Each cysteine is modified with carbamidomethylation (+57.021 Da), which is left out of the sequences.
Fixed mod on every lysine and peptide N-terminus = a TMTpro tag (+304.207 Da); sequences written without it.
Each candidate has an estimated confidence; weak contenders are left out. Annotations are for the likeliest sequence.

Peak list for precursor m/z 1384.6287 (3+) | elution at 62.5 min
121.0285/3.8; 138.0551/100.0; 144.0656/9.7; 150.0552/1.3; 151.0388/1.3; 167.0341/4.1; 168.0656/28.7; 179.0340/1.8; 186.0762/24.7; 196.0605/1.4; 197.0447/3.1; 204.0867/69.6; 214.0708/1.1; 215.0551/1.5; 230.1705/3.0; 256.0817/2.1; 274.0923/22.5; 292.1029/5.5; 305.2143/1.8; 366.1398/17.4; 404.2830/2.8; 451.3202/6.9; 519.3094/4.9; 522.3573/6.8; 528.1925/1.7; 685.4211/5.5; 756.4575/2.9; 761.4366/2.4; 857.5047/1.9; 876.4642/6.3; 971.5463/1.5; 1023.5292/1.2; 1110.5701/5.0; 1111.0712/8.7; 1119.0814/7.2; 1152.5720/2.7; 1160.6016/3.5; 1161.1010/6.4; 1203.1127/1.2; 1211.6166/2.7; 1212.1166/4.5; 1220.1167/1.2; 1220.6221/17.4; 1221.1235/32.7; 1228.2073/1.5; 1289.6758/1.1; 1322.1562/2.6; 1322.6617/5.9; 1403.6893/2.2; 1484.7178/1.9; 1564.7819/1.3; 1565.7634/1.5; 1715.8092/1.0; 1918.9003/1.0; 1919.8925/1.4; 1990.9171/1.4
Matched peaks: 451.3202 [y1], 522.3573 [y2], 685.4211 [y3], 756.4575 [y4], 857.5047 [y5], 971.5463 [y6], 404.2830 [b1], 519.3094 [b2], 761.4366 [b4], 876.4642 [b5], 1023.5292 [b6], 1152.5720 [b7], 1715.8092 [b12], 138.0551 [oxonium HexNAc fragment], 144.0656 [oxonium HexNAc fragment], 168.0656 [oxonium HexNAc-2H2O], 186.0762 [oxonium HexNAc-H2O], 204.0867 [oxonium HexNAc], 366.1398 [oxonium HexHexNAc], 528.1925 [oxonium Hex2HexNAc], 1119.0814 [Y0(2+)], 1220.6221 [Y1(2+)], 1322.1562 [Y2(2+)], 305.2143 [cleaved tag], 1221.1235 [Y1(2+) M+1], 1322.6617 [Y2(2+) M+1]
Ranking:
- VDLEDFENNTAYAK, glycosylated (about 1915 Da of glycan, composition uncertain) (confidence 0.90)
Neutral mass: 4150.864 Da

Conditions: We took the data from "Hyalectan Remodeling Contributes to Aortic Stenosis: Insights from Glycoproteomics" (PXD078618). The sample was obtained from Homo sapiens. Sample details: material: aortic valve leaflet; extract: guanidine HCl extract, glycopeptide enriched (HILIC-Z); multiplexed groups: control valve, noncalcified and calcified regions of diseased valve, pooled reference. Peptides were generated by digestion with trypsin. Spectra were recorded on Orbitrap Ascend using HCD fragmentation.